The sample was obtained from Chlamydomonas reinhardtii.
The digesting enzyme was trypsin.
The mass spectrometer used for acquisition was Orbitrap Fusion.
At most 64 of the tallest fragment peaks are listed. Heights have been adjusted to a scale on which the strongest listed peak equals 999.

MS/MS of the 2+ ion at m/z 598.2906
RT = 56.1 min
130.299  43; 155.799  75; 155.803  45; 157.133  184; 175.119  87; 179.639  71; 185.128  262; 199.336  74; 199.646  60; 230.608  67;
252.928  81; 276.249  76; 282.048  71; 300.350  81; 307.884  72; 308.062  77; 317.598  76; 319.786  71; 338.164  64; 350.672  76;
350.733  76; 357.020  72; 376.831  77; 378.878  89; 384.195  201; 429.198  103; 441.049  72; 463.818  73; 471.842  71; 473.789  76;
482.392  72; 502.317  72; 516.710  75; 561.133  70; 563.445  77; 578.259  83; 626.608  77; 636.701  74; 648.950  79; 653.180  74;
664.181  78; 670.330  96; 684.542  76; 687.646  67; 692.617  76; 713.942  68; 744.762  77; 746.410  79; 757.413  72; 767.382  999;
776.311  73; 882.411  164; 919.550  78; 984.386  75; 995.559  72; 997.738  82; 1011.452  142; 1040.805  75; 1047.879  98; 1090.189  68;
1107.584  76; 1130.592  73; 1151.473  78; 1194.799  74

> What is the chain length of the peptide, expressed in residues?
Length: 10 residues.

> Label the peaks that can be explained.
175.12 is y1, 670.33 is y5, 767.38 is y6, 384.20 is y6(2+), 882.41 is y7, 1011.45 is y8, 185.13 is b2, 429.20 is b4, 157.13 is a2

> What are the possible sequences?
LAEDPGYFQR (prob. 99%)